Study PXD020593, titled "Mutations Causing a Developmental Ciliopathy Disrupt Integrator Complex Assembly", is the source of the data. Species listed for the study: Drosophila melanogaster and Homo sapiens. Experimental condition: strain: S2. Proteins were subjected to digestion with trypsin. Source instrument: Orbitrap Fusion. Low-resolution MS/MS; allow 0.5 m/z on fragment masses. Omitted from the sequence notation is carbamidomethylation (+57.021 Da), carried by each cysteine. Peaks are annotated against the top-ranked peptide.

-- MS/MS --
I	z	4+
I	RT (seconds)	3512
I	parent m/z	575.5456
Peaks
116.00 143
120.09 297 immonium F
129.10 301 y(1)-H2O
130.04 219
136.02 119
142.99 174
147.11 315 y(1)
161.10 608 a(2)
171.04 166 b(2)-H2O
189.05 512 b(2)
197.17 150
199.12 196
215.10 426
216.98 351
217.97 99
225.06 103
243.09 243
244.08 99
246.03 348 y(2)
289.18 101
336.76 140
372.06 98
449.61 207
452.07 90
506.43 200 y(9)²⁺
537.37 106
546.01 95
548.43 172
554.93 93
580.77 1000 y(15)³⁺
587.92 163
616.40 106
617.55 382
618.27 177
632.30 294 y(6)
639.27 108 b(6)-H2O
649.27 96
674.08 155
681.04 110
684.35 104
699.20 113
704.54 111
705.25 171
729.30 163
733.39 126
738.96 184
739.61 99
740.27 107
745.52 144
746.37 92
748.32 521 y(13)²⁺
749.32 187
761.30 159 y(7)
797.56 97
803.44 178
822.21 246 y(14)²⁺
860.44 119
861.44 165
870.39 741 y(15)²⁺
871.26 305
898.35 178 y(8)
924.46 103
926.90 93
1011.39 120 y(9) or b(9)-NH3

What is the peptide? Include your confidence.
TSELEPFSHFILHEGLSEVK
Assignment confidence: very high, 99%

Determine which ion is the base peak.
Peak at m/z 580.77, assigned y(15)³⁺: the last 15 residues (PFSHFILHEGLSEVK), charge 3+.

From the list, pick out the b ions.
b2.

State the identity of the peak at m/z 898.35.
For m/z 898.35, the assignment is y(8): the last 8 residues (HEGLSEVK), charge 1+.